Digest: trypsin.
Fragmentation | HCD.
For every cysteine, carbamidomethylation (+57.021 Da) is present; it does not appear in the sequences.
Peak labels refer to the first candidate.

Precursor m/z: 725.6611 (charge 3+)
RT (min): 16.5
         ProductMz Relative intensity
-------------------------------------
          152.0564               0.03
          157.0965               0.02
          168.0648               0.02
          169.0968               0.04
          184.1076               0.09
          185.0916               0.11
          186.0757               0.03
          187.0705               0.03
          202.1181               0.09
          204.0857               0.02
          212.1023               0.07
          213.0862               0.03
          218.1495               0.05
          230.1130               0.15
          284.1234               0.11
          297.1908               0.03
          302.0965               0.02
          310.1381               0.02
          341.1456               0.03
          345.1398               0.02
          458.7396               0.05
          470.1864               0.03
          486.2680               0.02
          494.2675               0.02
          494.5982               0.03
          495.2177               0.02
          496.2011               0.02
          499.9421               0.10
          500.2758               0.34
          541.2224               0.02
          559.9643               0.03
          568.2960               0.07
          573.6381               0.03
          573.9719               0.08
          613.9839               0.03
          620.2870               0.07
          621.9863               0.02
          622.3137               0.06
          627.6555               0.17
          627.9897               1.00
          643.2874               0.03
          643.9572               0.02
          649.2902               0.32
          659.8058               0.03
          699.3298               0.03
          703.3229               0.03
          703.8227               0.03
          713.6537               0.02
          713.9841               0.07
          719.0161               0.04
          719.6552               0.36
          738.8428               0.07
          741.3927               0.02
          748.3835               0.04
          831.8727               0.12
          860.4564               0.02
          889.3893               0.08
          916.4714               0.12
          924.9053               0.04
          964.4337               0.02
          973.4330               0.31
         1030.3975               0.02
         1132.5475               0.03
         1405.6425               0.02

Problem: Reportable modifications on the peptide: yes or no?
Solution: No, none.

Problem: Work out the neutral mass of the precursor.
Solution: The neutral mass is 2173.961 Da, from (m/z − 1.00728) × 3.

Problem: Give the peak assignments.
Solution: 202.1181 is a2+, 212.1023 is b2-H2O+, 213.0862 is b2-NH3+, 218.1495 is y2+, 230.1130 is b2+, 284.1234 is internal-PAD, 297.1908 is internal-PAK, 302.0965 is internal-DGE, 310.1381 is b3-NH3+, 341.1456 is internal-PADG, 345.1398 is internal-GEAS, 458.7396 is y9++, 470.1864 is internal-PADGE, 495.2177 is b5-H2O+, 496.2011 is b5-NH3+, 541.2224 is internal-PADGEA, 620.2870 is y6+, 649.2902 is y20+++, 659.8058 is y13++, 703.3229 is y14++, 703.8227 is y14++ isotope, 719.6552 is parent-H2O+++, 738.8428 is y15++, 748.3835 is y7+, 831.8727 is y17++, 889.3893 is y18++, 916.4714 is y9+, 924.9053 is y19++, 964.4337 is y20-H2O++, 973.4330 is y20++, 1132.5475 is y11+, 1405.6425 is y14+

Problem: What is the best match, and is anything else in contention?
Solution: QTPADGEASGESEPAKGSEEAK
Reliability: 0.99